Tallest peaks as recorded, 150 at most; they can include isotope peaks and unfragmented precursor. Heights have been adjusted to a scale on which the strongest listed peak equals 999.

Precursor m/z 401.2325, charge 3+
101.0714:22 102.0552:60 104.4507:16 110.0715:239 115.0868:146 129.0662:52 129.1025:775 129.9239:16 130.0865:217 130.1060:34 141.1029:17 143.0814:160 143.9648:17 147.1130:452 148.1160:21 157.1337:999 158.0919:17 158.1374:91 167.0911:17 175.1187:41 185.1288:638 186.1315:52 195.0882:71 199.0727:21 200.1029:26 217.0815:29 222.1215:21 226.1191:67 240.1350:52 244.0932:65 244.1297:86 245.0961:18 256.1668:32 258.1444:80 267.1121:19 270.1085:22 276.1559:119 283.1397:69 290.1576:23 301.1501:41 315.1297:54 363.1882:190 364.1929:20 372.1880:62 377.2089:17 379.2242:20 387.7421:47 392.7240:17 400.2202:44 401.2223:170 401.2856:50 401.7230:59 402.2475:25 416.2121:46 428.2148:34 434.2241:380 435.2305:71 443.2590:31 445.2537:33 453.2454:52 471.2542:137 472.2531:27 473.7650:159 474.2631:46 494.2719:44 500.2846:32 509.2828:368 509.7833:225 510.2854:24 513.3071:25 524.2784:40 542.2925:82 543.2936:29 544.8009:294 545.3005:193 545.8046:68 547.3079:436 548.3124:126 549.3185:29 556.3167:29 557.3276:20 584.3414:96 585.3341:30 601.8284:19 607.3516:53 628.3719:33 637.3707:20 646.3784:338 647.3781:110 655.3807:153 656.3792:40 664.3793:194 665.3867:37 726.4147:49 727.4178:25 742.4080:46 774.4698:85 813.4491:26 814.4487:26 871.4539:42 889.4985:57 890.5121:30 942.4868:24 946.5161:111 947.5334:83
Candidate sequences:
1. LAAGDKVIASEK (very strong)
Mods: none
Calculated mass: 1200.6714 Da
Mass error: +3.5 ppm
Intensity explained: 78%
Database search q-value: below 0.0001
Residues the ladder does not order: none
Ion assignments:
101.0714,AG-CO internal
102.0552,immonium E
115.0868,AA-CO internal
129.0662,AG internal
129.1025,y1-H2O
130.0865,y1-NH3
130.1060,y1-H2O 13C
143.0814,AA internal
147.1130,y1
148.1160,y1 13C
157.1337,a2
158.1374,a2 13C
185.1288,b2
186.1315,b2 13C
199.0727,SE-H2O internal
200.1029,AAG internal
217.0815,SE internal
244.0932,AGD internal
244.1297,DK internal
245.0961,AGD internal 13C
256.1668,b3
258.1444,y2-H2O
276.1559,y2
301.1501,GDK internal
315.1297,AAGD internal
363.1882,y3
364.1929,y3 13C
372.1880,AGDK internal
379.2242,y7-NH3 2+
387.7421,y7 2+
400.2202,a5
416.2121,y4-H2O
428.2148,b5
434.2241,y4
435.2305,y4 13C
445.2537,y8 2+
473.7650,y9 2+
474.2631,y9 2+ 13C
500.2846,y10-H2O 2+
509.2828,y10 2+
509.7833,y10 2+ 13C
510.2854,y10 2+ 13C2
544.8009,y11 2+
545.3005,y11 2+ 13C
545.8046,y11 2+ 13C2
547.3079,y5
548.3124,y5 13C
549.3185,y5 13C2
556.3167,b6
628.3719,y6-H2O
637.3707,b7-H2O
646.3784,y6
647.3781,y6 13C
655.3807,b7
656.3792,b7 13C
774.4698,y7
889.4985,y8
946.5161,y9

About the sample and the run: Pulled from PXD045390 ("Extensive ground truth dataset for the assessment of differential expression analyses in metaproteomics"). Cleaved with trypsin. Setup: Orbitrap Exploris 480, HCD.